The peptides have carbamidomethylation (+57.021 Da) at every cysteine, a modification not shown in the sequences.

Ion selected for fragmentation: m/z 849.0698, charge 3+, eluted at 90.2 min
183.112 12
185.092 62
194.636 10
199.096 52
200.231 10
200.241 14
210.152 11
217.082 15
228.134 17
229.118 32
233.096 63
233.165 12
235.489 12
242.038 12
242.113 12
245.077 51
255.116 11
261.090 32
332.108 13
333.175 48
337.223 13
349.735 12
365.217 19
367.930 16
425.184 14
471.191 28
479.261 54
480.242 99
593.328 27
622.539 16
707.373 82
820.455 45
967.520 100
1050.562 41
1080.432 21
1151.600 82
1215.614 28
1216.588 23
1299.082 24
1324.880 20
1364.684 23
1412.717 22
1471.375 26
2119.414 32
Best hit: EMLDESPGPLNFTM(+15.99)FINLFGEK (0.90)
Modifications: oxidation on M14
Molecular formula: C115H173N25O36S2
Mass error: -1.6 ppm
Share of listed intensity explained: 65%
Cleavages seen: 8 of 21
Protein match: Myosin regulatory light chain, putative (G4LUD9)
Observed mass: 2544.188 Da
Order taken from the database: E1-M2, L3-F12, T13-M14, G20-K22
Fragment matches:
183.112 12 unassigned
185.092 62 internal SP
194.636 10 unassigned
199.096 52 unassigned
200.231 10 unassigned
200.241 14 unassigned
210.152 11 unassigned
217.082 15 internal ES
228.134 17 internal LN
229.118 32 internal LD
233.096 63 a(2)+
233.165 12 unassigned
235.489 12 unassigned
242.038 12 unassigned
242.113 12 internal SPG
245.077 51 internal DE
255.116 11 unassigned
261.090 32 b(2)+
332.108 13 internal DES
333.175 48 y(3)+
337.223 13 unassigned
349.735 12 unassigned
365.217 19 internal PGPL
367.930 16 unassigned
425.184 14 unassigned
471.191 28 b(4)-H2O+
479.261 54 internal PGPLN
480.242 99 y(4)+
593.328 27 y(5)+
622.539 16 unassigned
707.373 82 y(6)+
820.455 45 y(7)+
967.520 100 y(8)+
1050.562 41 y(9)-CH4SO+
1080.432 21 unassigned
1151.600 82 unassigned
1215.614 28 y(10)+
1216.588 23 unassigned
1299.082 24 unassigned
1324.880 20 unassigned
1364.684 23 unassigned
1412.717 22 y(12)-CH4SO+
1471.375 26 unassigned
2119.414 32 unassigned

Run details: Taxonomy: Schistosoma mansoni. Sample details: material: esophageal fragment; time: adult, 45 days after mouse infection. Digestion: trypsin.